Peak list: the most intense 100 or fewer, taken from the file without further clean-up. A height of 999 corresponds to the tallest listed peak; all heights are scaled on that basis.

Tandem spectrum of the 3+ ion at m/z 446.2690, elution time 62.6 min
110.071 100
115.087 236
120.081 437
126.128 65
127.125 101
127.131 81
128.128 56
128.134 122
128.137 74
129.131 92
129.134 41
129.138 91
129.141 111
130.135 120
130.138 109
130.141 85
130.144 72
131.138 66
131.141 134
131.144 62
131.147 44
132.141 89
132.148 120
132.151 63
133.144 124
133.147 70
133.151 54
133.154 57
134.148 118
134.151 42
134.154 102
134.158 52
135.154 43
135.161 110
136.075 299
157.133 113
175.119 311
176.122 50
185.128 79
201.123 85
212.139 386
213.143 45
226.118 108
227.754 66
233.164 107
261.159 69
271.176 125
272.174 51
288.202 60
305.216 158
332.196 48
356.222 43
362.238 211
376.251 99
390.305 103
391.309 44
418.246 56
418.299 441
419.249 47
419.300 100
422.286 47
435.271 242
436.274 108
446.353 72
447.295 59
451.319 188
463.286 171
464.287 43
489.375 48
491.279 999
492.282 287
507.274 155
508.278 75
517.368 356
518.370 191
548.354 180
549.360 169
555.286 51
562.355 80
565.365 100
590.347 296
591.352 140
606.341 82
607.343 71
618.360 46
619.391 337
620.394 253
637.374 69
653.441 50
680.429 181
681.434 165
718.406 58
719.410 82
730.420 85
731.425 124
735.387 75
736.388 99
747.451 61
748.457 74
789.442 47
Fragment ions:
m/z 175.119: y1 +R
m/z 288.202: y2 +L
m/z 435.271: y3 +F
m/z 548.354: y4 +L
m/z 619.391: y5 +A
m/z 747.451: y6 +Q
m/z 362.238: b1 +(+304.21)-G
m/z 491.279: b2 +E
m/z 590.347: b3 +V
m/z 718.406: b4 +Q
m/z 789.442: b5 +A
m/z 271.176: y2-NH3
m/z 418.246: y3-NH3
m/z 730.420: y6-NH3
m/z 463.286: a2
m/z 562.355: a3
m/z 157.133: internal-AL-CO
m/z 185.128: internal-AL
m/z 233.164: internal-LF-CO
m/z 261.159: internal-LF
m/z 332.196: internal-ALF
m/z 120.081: immonium F
m/z 305.216: cleaved tag
m/z 126.128: reporter ion
m/z 127.125: reporter ion
m/z 127.131: reporter ion
m/z 128.128: reporter ion
m/z 128.134: reporter ion
m/z 128.137: reporter ion
m/z 129.131: reporter ion
m/z 129.134: reporter ion
m/z 129.138: reporter ion
m/z 129.141: reporter ion
m/z 130.135: reporter ion
m/z 130.138: reporter ion
m/z 130.141: reporter ion
m/z 130.144: reporter ion
m/z 131.138: reporter ion
m/z 131.141: reporter ion
m/z 131.144: reporter ion
m/z 131.147: reporter ion
m/z 132.141: reporter ion
m/z 132.148: reporter ion
m/z 132.151: reporter ion
m/z 133.144: reporter ion
m/z 133.147: reporter ion
m/z 133.151: reporter ion
m/z 133.154: reporter ion
m/z 134.148: reporter ion
m/z 134.151: reporter ion
m/z 134.154: reporter ion
m/z 134.158: reporter ion
m/z 135.154: reporter ion
m/z 135.161: reporter ion
m/z 176.122: y1 13C
m/z 436.274: y3 13C
m/z 464.287: a2 13C
m/z 492.282: b2 13C
m/z 591.352: b3 13C
m/z 620.394: y5 13C
Suggested sequence: (+304.21)-GEVQALFLR, confident, 99%
Precursor mass error: +1.2 ppm | Intensity explained: 61% | Bonds covered: 8 of 8 | Organism: Homo sapiens | Order not shown by the fragments: none

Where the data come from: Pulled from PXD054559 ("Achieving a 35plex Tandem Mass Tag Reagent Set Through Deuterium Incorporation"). The sample analysed here came from Homo sapiens. The sample: material: cells. The protease here was trypsin. Fragmentation used: HCD.